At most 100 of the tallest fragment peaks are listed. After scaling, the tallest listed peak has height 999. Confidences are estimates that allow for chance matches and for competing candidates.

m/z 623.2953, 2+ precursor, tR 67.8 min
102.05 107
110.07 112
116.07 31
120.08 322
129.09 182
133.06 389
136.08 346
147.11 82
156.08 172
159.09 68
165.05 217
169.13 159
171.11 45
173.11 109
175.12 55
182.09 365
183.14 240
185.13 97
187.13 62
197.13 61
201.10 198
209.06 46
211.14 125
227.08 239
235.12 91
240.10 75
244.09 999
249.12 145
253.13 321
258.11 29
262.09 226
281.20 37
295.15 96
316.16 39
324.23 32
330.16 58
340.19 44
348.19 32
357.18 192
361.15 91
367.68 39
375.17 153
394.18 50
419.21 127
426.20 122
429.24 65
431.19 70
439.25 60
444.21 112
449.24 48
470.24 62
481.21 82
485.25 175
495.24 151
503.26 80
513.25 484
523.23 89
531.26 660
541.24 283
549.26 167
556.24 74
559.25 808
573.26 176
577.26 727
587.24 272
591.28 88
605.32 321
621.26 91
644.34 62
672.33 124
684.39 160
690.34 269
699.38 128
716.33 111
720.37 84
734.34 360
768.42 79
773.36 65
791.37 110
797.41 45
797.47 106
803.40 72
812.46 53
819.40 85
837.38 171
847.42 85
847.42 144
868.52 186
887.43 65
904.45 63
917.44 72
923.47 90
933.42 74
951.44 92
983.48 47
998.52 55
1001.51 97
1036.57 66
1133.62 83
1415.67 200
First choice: DQLSFVM(ox)NLY (99%)
Modified residues: oxidation on M7
Bonds covered: 7 of 9
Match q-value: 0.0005
Termini: one end was not made by the enzyme
Fragment matches: {"y4": 556.24, "b2": 244.09, "b3": 357.18, "b4": 444.21, "b5": 591.28, "b6": 690.34, "b7": 837.38, "b8": 951.44, "b4-H2O": 426.20, "b5-H2O": 573.26, "b6-H2O": 672.33, "b8-H2O": 933.42, "internal LSF": 348.19, "internal VM(ox)N": 361.15, "internal M(ox)NL": 375.17, "internal FVM(ox)": 394.18, "internal SFVM(ox)": 481.21, "Imm-F": 120.08, "Imm-Y": 136.08}

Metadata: Proteins were cut into peptides with trypsin.